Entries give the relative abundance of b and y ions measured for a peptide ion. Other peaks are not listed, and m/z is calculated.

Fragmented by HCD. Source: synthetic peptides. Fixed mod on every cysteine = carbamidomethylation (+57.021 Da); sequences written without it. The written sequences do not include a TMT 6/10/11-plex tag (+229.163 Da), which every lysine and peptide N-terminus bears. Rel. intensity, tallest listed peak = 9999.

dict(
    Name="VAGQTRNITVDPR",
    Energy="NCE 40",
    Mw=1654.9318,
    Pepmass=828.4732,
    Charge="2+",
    mzs=[175.119, 272.172, 329.239, 400.276, 457.297, 585.356, 686.403, 692.891, 842.505, 956.547, 1269.748, 1384.775],
    intensities=[3000, 9999, 400, 300, 200, 300, 200, 400, 200, 100, 200, 2700],
    ann=["y1", "y2", "b1", "b2", "b3", "b4", "b5", "b11^2", "b6", "b7", "b10", "b11"]
)

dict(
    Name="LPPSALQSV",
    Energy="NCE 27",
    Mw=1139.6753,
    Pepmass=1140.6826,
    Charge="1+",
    mzs=[343.254, 440.307, 624.392, 695.429, 701.383, 798.436, 808.513, 936.572, 1023.604],
    intensities=[1400, 300, 300, 500, 200, 9999, 700, 800, 500],
    ann=["b1", "b2", "b4", "b5", "y7", "y8", "b6", "b7", "b8"]
)

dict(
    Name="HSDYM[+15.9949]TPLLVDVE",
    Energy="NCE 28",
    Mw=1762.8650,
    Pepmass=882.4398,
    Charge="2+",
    mzs=[148.060, 247.129, 362.156, 367.229, 461.224, 490.721, 539.247, 569.288, 574.308, 595.789, 652.331, 701.866, 759.379, 784.445, 879.387, 980.435, 1190.571, 1303.655],
    intensities=[500, 1400, 600, 300, 500, 2600, 1300, 800, 400, 9999, 5400, 1999, 4599, 800, 900, 4099, 1800, 900],
    ann=["y1", "y2", "y3", "b1", "y4", "b6^2", "b7^2", "b3", "y5", "b8^2", "b9^2", "b10^2", "b11^2", "y7", "b5", "b6", "b8", "b9"]
)